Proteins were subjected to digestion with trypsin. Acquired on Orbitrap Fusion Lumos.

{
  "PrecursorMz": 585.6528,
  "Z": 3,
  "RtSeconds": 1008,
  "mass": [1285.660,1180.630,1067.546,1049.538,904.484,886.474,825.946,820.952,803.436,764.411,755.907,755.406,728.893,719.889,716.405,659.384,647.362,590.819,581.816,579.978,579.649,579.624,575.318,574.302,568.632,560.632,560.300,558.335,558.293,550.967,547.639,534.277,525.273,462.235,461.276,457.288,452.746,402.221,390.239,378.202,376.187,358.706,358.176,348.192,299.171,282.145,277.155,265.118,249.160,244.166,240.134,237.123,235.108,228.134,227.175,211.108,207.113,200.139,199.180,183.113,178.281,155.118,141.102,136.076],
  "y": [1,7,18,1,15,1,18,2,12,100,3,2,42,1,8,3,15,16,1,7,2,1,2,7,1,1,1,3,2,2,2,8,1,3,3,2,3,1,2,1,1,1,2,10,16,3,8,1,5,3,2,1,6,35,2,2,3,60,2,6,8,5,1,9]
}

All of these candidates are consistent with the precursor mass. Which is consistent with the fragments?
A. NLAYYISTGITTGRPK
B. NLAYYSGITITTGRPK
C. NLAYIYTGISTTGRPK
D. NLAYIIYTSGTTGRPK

D
b and y ion matches: 11 for A, 11 for B, 14 for C and 22 for D.

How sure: confident
Ion assignments:
  136.076 immonium Y
  199.180 internal II-CO
  200.139 a2+
  207.113 internal AY-CO
  211.108 b2-NH3+
  227.175 internal II
  228.134 b2+
  235.108 internal AY
  237.123 internal YT-CO
  244.166 y2+
  249.160 internal YI-CO
  265.118 internal YT
  277.155 internal YI
  282.145 b3-NH3+
  299.171 b3+
  348.192 internal LAY
  358.706 y7++
  378.202 internal IYT
  390.239 internal YII
  402.221 y8++
  452.746 y9++
  457.288 y4+
  461.276 internal LAYI
  462.235 b4+
  525.273 y10-H2O++
  534.277 y10++
  547.639 y15+++
  558.293 b5-NH3+
  558.335 y5+
  575.318 b5+
  579.649 precursor-H2O+++
  579.978 precursor-NH3+++
  581.816 y11-H2O++
  590.819 y11++
  647.362 y12++
  659.384 y6+
  716.405 y7+
  719.889 y13-H2O++
  728.893 y13++
  755.406 y14-H2O++
  755.907 y14-H2O++ isotope
  764.411 y14++
  803.436 y8+
  820.952 y15++
  886.474 y9-H2O+
  904.484 y9+
  1049.538 y10-H2O+
  1067.546 y10+
  1180.630 y11+